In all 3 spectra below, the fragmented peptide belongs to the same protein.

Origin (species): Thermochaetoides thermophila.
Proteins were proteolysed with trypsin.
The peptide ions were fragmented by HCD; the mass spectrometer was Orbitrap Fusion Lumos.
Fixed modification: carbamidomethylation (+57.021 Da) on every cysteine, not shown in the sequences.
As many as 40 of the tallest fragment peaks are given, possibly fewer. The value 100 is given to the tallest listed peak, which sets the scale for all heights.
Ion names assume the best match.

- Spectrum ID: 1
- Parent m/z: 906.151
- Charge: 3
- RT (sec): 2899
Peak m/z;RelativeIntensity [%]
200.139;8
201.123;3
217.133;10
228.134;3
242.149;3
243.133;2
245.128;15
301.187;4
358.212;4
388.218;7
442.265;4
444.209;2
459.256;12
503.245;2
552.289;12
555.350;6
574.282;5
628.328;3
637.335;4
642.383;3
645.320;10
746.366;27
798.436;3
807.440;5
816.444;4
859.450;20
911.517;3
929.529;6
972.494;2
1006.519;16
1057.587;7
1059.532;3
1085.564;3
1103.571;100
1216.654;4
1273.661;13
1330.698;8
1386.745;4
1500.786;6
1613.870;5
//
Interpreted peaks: 301.19: y3 | 388.22: y4 | 459.26: y5 | 574.28: y6 | 645.32: y7 | 746.37: y8 | 859.45: y9 | 1006.52: y10 | 1103.57: y11 | 552.29: y11^2 | 1216.65: y12 | 1330.70: y13 | 200.14: b2 | 442.27: b4 | 555.35: b5 | 642.38: b6 | 816.44: b8 | 929.53: b9 | 1057.59: b10 | 1273.66: b12 | 637.34: b12^2 | 1386.75: b13 | 1500.79: b14 | 1613.87: b15 | 807.44: b15^2 | 1085.56: y11-18 | 798.44: b8-18 | 911.52: b9-18 | 628.33: b12-18^2 | 201.12: LS internal | 217.13: PF-28 internal | 228.13: IN internal | 242.15: LQ internal | 243.13: IE internal | 245.13: PF internal | 358.21: LPF internal | 444.21: TDIN internal
Candidate peptides:
* AKIELSSSLQTDINLPFITADASGPK | near certain, 99%

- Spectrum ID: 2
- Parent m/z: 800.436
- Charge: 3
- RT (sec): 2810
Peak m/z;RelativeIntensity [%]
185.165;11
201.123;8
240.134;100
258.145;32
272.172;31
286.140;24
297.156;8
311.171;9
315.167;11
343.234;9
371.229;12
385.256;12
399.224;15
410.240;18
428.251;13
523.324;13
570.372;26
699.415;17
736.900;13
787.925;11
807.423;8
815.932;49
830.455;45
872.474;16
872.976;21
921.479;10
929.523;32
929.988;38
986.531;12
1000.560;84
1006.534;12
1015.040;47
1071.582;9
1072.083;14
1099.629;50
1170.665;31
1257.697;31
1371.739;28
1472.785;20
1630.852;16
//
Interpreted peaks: 272.17: y2 | 385.26: y3 | 570.37: y5 | 699.42: y6 | 830.46: y7 | 929.52: y8 | 1000.56: y9 | 1099.63: y10 | 1170.67: y11 | 1257.70: y12 | 1371.74: y13 | 1472.79: y14 | 736.90: y14^2 | 1630.85: y16 | 815.93: y16^2 | 872.47: y17^2 | 929.99: y18^2 | 986.53: y19^2 | 1015.04: y20^2 | 1071.58: y21^2 | 258.15: b3 | 371.23: b4 | 428.25: b5 | 807.42: y16-17^2 | 921.48: y18-17^2 | 1006.53: y20-17^2 | 240.13: b3-18 | 410.24: b5-18 | 523.32: b6-18 | 343.23: a4 | 201.12: TV internal | 286.14: GID internal | 297.16: EGK-18 internal | 315.17: EGK internal | 399.22: IGID internal | 872.98: y17^2+i | 1072.08: y21^2+i
Candidate peptides:
* GTVIGIDLGTTNSAVAVMEGKIPR | near certain, 99%

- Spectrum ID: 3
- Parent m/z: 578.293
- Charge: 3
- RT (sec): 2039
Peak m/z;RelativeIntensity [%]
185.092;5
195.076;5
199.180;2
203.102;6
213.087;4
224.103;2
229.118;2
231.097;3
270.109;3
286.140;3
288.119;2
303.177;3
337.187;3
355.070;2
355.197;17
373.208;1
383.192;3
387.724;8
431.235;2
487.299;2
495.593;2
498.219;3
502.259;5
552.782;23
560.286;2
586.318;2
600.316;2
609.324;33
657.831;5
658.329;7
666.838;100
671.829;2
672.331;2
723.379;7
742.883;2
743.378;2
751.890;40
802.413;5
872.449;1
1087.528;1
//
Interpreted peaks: 303.18: y2 | 487.30: y4 | 387.72: y6^2 | 502.26: y8^2 | 552.78: y9^2 | 609.32: y10^2 | 666.84: y11^2 | 723.38: y12^2 | 751.89: y13^2 | 802.41: y14^2 | 231.10: b2 | 288.12: b3 | 1087.53: y9-17 | 600.32: y10-18^2 | 657.83: y11-18^2 | 658.33: y11-17^2 | 742.88: y13-18^2 | 743.38: y13-17^2 | 213.09: b2-18 | 270.11: b3-18 | 383.19: b4-18 | 498.22: b5-18 | 203.10: a2 | 229.12: ID internal | 286.14: GID internal
Candidate peptides:
* ETGIDLTNDRMAIQR | near certain, 99%

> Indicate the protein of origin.
Iron-sulfur cluster biogenesis chaperone, mitochondrial (CTHT_0033740, G0S5V3, Chaetomium thermophilum).

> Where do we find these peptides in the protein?
GTVIGIDLGTTNSAVAVMEGKIPR (41-64), ETGIDLTNDRMAIQR (281-295), AKIELSSSLQTDINLPFITADASGPK (303-328).

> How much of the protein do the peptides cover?
Coverage = 65/663 residues = 10%.